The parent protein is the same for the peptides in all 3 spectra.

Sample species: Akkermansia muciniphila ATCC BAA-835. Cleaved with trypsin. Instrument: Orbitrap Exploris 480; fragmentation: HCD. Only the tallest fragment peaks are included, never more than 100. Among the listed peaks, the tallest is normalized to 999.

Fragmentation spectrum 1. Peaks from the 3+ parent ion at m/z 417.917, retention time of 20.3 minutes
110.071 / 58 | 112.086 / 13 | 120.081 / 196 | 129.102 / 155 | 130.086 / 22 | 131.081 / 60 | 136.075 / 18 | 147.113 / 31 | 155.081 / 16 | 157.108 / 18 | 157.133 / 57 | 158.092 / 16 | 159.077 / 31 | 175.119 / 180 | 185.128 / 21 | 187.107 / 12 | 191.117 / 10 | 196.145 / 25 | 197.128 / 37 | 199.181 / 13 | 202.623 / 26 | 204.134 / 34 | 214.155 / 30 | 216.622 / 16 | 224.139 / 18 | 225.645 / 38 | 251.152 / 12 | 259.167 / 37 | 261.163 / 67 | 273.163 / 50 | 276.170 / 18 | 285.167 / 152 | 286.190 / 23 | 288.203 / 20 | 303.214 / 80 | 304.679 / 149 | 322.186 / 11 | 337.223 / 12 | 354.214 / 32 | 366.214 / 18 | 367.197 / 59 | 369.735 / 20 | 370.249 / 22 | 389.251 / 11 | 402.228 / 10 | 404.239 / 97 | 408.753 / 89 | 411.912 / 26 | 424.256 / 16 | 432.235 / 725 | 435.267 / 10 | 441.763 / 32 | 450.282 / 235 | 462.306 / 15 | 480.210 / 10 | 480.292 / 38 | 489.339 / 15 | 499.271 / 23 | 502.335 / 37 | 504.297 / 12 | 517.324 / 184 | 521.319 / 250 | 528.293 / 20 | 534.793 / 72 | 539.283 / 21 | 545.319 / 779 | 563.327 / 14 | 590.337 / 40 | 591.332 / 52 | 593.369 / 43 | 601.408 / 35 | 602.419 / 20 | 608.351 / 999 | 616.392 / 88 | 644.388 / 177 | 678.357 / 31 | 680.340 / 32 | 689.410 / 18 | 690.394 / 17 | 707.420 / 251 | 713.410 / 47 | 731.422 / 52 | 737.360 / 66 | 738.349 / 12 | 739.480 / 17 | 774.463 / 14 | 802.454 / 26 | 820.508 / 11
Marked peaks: 112.09: imm(R-NH3), 120.08: imm(F), 131.08: internal-SA-CO, 157.11: y1-H2O, 158.09: y1-NH3, 159.08: internal-SA, 175.12: y1, 187.11: internal-VS, 216.62: b3 2+, 225.65: y3 2+, 261.16: y4 2+, 273.16: b4 2+, 276.17: internal-FK, 285.17: b2, 286.19: y2-NH3, 303.21: y2, 304.68: y5 2+, 354.21: y6 2+, 366.21: b6 2+, 404.24: a3, 411.91: prec-H2O 3+, 432.24: b3, 450.28: y3, 504.30: y4-NH3, 517.32: a4, 521.32: y4, 528.29: b4-NH3, 545.32: b4, 590.34: y5-H2O, 608.35: y5, 616.39: a5, 644.39: b5, 689.41: y6-H2O, 690.39: y6-NH3, 707.42: y6, 713.41: b6-H2O, 731.42: b6, 774.46: a7, 802.45: b7, 820.51: y7
First choice: RQFLVSAFKR
Reliability: high, 99%

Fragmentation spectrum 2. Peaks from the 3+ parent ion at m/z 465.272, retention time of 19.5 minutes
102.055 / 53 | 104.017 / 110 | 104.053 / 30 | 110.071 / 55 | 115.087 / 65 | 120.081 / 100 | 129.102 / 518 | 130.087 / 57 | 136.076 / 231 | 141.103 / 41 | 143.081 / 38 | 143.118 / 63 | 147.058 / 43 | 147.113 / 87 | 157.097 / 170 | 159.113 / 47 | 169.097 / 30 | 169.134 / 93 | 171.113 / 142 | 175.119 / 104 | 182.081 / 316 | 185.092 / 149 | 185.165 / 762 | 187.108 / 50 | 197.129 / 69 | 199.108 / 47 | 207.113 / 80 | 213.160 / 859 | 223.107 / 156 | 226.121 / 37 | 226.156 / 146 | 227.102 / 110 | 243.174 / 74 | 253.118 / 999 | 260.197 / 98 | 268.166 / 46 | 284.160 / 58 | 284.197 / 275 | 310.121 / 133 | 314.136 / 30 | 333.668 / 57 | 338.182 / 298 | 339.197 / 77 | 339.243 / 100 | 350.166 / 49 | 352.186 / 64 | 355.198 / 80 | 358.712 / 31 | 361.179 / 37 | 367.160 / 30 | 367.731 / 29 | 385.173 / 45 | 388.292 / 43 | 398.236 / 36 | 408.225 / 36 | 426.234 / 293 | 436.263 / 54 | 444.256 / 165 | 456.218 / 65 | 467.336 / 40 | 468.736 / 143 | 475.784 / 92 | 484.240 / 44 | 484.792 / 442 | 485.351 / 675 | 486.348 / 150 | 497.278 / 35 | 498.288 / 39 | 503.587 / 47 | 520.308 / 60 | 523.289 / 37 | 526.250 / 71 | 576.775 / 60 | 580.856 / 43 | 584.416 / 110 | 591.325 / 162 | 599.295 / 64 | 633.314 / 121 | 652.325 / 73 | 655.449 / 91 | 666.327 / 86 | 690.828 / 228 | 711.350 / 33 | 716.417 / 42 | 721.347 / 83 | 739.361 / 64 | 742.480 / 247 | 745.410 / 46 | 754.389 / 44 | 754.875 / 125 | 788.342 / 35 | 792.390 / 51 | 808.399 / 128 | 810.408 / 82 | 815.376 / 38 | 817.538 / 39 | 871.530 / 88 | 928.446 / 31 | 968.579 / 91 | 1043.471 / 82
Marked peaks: 102.06: imm(E), 129.10: y1-H2O, 130.09: y1-NH3, 147.11: y1, 157.10: a2, 185.09: b2, 243.17: y4 2+, 260.20: y2, 268.17: internal-PVA, 284.16: b3, 284.20: y5-NH3 2+, 314.14: internal-PES, 355.20: b4, 385.17: internal-APES, 388.29: y3, 398.24: a5, 408.23: b5-H2O, 426.23: b5, 436.26: y8 2+, 467.34: y4-H2O, 475.78: y9-H2O 2+, 484.24: internal-PESAV, 484.79: y9 2+, 485.35: y4, 520.31: y10 2+, 523.29: b6, 584.42: y5, 652.33: b7, 655.45: y6, 721.35: b8-H2O, 739.36: b8, 742.48: y7, 792.39: b9-H2O, 810.41: b9, 871.53: y8, 968.58: y9
First choice: SPVAAPESAVPKLK
Reliability: high, 99%

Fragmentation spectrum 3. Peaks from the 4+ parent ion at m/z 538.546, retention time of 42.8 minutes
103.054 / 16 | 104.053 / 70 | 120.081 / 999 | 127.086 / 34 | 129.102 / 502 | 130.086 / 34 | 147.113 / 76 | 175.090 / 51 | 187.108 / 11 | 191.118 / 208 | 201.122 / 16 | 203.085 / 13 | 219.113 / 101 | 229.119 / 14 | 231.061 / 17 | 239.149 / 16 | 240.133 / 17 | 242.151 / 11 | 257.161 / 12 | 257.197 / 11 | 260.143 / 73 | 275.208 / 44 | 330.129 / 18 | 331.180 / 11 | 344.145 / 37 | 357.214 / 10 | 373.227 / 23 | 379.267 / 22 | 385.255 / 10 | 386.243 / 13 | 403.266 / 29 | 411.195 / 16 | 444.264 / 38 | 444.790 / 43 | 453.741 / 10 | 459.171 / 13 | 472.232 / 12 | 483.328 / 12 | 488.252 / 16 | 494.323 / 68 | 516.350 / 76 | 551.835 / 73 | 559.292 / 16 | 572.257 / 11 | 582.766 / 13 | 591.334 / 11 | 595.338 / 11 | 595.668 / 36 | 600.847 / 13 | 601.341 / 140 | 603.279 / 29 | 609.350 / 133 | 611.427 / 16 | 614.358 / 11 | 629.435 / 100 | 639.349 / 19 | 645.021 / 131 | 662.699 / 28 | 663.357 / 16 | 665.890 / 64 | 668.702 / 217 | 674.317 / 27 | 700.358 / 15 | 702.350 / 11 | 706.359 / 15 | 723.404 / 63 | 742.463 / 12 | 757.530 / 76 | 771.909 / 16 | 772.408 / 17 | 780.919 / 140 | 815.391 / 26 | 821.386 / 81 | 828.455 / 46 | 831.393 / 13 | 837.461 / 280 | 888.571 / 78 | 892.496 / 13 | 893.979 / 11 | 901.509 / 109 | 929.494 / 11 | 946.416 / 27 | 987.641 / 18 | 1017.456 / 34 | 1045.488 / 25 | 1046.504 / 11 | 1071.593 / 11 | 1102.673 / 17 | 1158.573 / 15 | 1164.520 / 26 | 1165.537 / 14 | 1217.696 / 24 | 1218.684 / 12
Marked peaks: 104.05: imm(M), 120.08: imm(F), 129.10: y1-H2O, 130.09: y1-NH3, 147.11: y1, 175.09: internal-AM-CO, 191.12: a2, 201.12: internal-LD-CO, 203.09: internal-AM, 219.11: b2, 229.12: internal-LD, 231.06: internal-DD, 242.15: internal-LQ, 257.16: internal-QK, 257.20: y2-H2O, 260.14: internal-MK, 275.21: y2, 330.13: internal-DDV, 331.18: internal-AMK, 344.15: internal-LDD, 357.21: internal-KLD, 373.23: internal-MKL, 379.27: y6 2+, 385.26: y3-H2O, 386.24: y3-NH3, 403.27: y3, 411.20: b7 2+, 444.26: y11 3+, 444.79: y7 2+, 459.17: internal-DDLD, 483.33: internal-KILQ, 488.25: internal-MKLD, 494.32: y8 2+, 516.35: y4, 551.84: y9 2+, 582.77: b10 2+, 591.33: b5, 601.34: y15 3+, 609.35: y10 2+, 629.44: y5, 645.02: y16 3+, 665.89: y11 2+, 668.70: y17 3+, 706.36: b6, 723.40: y12 2+, 757.53: y6, 771.91: y13-H2O 2+, 772.41: y13-NH3 2+, 780.92: y13 2+, 821.39: b7, 828.46: y14-H2O 2+, 837.46: y14 2+, 888.57: y7, 892.50: y15-H2O 2+, 901.51: y15 2+, 987.64: y8, 1102.67: y9, 1164.52: b10, 1217.70: y10
First choice: FAMKLDDLDDVMKILQKK
Reliability: high, 99%

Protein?
Uncharacterized protein (Amuc_0126, B2ULS6).

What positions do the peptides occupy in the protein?
SPVAAPESAVPKLK (229-242), FAMKLDDLDDVMKILQKK (482-499), RQFLVSAFKR (646-655).

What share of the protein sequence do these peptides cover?
A total of 42 of 769 residues (5%).